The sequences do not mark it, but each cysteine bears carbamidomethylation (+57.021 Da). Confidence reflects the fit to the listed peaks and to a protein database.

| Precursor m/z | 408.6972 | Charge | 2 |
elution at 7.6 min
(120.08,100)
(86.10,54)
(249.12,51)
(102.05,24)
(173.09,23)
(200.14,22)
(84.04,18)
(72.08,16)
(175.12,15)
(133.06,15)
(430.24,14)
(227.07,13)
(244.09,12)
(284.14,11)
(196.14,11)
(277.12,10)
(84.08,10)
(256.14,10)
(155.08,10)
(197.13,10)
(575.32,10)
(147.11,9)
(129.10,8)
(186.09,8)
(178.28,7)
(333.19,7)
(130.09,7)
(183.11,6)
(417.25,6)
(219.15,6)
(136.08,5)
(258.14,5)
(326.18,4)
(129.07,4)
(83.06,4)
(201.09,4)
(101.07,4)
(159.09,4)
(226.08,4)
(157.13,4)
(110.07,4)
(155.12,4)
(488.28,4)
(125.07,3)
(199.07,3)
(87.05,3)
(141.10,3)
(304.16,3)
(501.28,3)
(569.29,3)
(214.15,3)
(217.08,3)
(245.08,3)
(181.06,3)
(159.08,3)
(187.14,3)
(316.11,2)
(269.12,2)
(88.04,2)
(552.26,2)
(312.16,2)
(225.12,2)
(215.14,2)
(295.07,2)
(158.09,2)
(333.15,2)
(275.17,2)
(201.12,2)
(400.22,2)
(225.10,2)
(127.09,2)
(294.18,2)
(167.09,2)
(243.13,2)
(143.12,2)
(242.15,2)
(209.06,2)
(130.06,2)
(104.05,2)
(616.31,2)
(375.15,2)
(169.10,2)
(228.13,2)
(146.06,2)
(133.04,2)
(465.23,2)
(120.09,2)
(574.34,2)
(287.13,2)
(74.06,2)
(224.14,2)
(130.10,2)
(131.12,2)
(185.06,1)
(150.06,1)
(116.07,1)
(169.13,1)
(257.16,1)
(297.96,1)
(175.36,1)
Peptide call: AEDAPWK [0.50]
Identified fragments:
E-H2O immonium: 84.04
K-NH3 immonium: 84.08
D immonium: 88.04
E immonium: 102.05
y1-H2O: 129.10
y1-NH3: 130.09
y1: 147.11
W immonium: 159.09
a2: 173.09
b2: 201.09
b3: 316.11
y2: 333.19
y3: 430.24
y4: 501.28
y5: 616.31

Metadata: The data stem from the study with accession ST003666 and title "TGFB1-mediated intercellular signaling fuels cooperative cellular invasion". Species of origin: Homo sapiens. Conditions of this sample: material: conditioned medium; strain: follower subpopulation. The sample was digested using trypsin. The instrument was Thermo Orbitrap Fusion Lumos Tribrid, and the fragmentation method was HCD.